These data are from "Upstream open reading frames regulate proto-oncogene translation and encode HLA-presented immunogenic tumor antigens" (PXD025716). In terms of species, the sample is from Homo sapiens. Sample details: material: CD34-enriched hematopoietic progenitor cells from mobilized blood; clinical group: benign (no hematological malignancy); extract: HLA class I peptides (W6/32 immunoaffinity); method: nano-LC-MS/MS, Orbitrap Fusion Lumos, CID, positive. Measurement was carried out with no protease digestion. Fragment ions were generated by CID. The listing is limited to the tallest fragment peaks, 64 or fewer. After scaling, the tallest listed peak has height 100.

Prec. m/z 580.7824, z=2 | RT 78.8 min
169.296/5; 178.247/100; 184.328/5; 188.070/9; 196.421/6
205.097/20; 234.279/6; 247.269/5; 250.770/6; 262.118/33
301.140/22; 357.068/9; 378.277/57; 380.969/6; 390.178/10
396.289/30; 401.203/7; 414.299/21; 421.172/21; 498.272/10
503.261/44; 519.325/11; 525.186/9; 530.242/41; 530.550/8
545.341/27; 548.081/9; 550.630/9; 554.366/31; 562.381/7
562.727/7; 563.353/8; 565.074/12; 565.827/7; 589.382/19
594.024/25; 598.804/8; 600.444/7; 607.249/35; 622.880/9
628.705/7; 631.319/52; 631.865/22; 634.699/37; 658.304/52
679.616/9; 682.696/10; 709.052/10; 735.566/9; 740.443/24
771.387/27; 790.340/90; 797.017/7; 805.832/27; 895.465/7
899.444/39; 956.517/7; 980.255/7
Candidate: ASLEEQLQGW
Chance of being right: 0.99
Formula: C51H77N13O18; Error: -0.6 ppm; Explained intensity: 28%
Interpreted peaks: 205.10 [y1+]; 262.12 [y2+]; 390.18 [y3+]; 401.20 [b4+]; 503.26 [y4+]; 530.24 [b5+]; 631.32 [y5+]; 658.30 [b6+]; 771.39 [b7+]; 899.44 [b8+]
Probably mixed in: GAAKLLWSEW [z=2] - 421.17 [y3+]; 554.37 [b6+]; 607.25 [y4+]; 740.44 [b7+]; 956.52 [b9+]